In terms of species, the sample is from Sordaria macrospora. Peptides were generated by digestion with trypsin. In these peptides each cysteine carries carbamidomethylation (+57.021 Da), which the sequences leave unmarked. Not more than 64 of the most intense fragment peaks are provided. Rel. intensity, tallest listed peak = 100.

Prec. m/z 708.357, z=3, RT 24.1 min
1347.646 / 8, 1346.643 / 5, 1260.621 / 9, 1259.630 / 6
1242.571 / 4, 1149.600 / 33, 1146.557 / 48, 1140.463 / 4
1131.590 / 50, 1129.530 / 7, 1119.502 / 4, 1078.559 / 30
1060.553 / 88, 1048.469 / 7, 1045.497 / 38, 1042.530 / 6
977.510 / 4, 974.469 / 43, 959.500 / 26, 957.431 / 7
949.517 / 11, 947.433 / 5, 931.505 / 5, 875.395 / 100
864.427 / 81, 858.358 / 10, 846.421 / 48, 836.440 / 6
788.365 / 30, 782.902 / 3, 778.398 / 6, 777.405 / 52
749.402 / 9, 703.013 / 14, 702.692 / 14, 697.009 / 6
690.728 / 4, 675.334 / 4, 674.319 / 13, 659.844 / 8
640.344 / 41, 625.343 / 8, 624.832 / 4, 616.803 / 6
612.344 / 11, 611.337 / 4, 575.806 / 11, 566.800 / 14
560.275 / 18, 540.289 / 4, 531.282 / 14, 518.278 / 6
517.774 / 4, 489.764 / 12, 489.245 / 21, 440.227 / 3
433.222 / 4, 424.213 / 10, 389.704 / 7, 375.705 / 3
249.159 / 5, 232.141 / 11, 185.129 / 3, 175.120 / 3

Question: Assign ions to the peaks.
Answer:
y1: 175.120
y2: 232.141
b8-17(2+): 424.213
b4: 440.227
y5: 489.245
b10-17(2+): 531.282
y6: 560.275
b11-17(2+): 566.800
a6: 612.344
b12(2+): 624.832
b6: 640.344
b13-17(2+): 659.844
y7: 674.319
precursor-17(3+): 702.692
a7: 749.402
b7: 777.405
y8: 788.365
a8: 836.440
b17(2+): 846.421
y9-17: 858.358
b8: 864.427
y9: 875.395
a9: 949.517
y10-17: 957.431
b9-18: 959.500
y10: 974.469
b9: 977.510
y11: 1045.497
b10-18: 1060.553
b10: 1078.559
y12-17: 1129.530
b11-18: 1131.590
y12: 1146.557
b11: 1149.600
y13: 1259.630
y14: 1346.643

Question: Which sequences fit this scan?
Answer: {"RGPESLHSLTAVSNNAGAEGR": "99%"}

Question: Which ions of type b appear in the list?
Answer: b4, b6, b7, b8, b9, b10, b11, b12 and b17.

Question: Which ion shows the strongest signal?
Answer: The ion at m/z 875.395 is y9, corresponding to the last 9 residues (SNNAGAEGR), charge 1+.